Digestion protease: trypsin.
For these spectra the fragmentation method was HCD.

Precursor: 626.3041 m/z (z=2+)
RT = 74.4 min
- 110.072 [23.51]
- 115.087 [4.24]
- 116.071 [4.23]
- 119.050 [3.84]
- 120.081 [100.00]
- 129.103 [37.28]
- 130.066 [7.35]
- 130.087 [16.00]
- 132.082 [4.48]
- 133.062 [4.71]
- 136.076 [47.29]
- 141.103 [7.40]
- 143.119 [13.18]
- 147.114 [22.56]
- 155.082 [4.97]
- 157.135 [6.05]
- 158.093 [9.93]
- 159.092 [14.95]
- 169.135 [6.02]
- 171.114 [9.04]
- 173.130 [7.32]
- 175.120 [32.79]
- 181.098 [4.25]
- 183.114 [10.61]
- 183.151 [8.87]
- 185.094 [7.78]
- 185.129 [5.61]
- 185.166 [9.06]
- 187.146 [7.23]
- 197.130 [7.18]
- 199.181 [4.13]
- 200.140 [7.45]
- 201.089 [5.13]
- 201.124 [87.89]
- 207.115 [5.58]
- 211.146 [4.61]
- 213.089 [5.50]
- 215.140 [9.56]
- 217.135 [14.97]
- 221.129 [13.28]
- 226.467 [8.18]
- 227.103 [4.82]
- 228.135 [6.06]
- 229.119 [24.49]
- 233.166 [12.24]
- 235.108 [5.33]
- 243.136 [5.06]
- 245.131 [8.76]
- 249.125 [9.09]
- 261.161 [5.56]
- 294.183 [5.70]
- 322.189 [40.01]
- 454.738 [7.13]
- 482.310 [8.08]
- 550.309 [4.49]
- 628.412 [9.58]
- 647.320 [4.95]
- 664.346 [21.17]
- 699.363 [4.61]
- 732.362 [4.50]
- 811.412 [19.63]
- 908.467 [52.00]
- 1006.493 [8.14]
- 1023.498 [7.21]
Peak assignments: y1 = 175.120, y2 = 322.189, y5 = 664.346, y6 = 811.412, y7 = 908.467, y7++ = 454.738, y8 = 1023.498, b2 = 229.119, y1-NH3 = 158.093, y5-NH3 = 647.320, a2 = 201.124, internal-DP-CO = 185.094, internal-NL-CO = 200.140, internal-DP = 213.089, internal-PF-CO = 217.135, internal-NL = 228.135, internal-PF = 245.131, Imm-F = 120.081
Best candidate: DLDPFNLDFR (confidence 0.99)
Modified residues: none | Intensity explained: 51% | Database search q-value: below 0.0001 | Measured neutral mass: 1250.594 Da | Stretches of unproven order: D1-L2, N6-D8